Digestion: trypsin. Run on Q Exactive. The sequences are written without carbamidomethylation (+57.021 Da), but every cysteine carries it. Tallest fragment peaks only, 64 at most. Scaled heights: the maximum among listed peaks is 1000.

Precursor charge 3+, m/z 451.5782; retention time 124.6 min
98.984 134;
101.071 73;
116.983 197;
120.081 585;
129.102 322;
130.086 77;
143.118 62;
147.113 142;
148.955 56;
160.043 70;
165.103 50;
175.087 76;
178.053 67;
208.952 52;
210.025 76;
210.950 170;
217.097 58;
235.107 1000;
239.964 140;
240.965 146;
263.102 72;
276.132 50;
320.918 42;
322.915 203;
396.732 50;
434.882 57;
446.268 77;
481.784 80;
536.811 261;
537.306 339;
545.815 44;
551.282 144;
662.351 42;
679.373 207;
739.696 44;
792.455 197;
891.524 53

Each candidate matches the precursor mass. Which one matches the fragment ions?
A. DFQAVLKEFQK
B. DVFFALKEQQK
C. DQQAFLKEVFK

(A)

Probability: 0.99
Ion assignments:
* 101.071 = Q immonium
* 120.081 = F immonium
* 129.102 = y1-H2O
* 130.086 = y1-NH3
* 147.113 = y1
* 235.107 = a2
* 263.102 = b2
* 276.132 = int. FQ
* 396.732 = y6 2+
* 446.268 = y7 2+
* 481.784 = y8 2+
* 536.811 = y9-H2O 2+
* 537.306 = y9-NH3 2+
* 545.815 = y9 2+
* 551.282 = y4
* 662.351 = y5-NH3
* 679.373 = y5
* 792.455 = y6
* 891.524 = y7